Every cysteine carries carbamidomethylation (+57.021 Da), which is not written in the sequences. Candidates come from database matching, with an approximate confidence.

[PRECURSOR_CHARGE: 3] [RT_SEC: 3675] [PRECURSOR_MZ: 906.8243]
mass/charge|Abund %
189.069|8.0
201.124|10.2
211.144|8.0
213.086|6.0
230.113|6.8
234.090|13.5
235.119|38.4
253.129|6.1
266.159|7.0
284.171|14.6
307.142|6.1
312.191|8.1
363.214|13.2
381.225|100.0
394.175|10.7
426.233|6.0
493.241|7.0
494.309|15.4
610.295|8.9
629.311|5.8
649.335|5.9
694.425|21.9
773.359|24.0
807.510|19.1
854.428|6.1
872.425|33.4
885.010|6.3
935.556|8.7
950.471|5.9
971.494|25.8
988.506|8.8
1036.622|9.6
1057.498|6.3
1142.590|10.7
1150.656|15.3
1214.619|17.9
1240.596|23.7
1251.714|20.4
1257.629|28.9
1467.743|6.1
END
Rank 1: VTAGGSHYVVK[Carbamyl]DPLTNTQITVIPHK (90%)
PTMs: carbamylation on K11
Intensity explained: 82%
Bond coverage: 16 of 24
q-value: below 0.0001
Protein match: Uncharacterized protein (DPMN_037776, A0A9D4RML7)
Residues: 72-96
Organism: Dreissena polymorpha
Fragment ions: 201.12 -> b2, 211.14 -> internal PL, 213.09 -> internal DP, 230.11 -> internal TQ, 235.12 -> internal PH, 266.16 -> y2-H2O, 284.17 -> y2, 312.19 -> internal PLT, 363.21 -> y3-H2O, 381.23 -> y3, 426.23 -> internal PLTN, 494.31 -> y4, 610.30 -> b7, 629.31 -> b12^2+, 694.43 -> y6, 773.36 -> b8, 807.51 -> y7, 872.43 -> b9, 935.56 -> y8, 971.49 -> b10, 1036.62 -> y9, 1142.59 -> b11, 1150.66 -> y10, 1240.60 -> b12-NH3, 1251.71 -> y11, 1257.63 -> b12, 1467.74 -> b14

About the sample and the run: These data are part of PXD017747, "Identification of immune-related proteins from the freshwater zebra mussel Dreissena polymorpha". Material from Dreissena polymorpha was analysed. The digesting enzyme was trypsin. Note that the instrument was Q Exactive HF.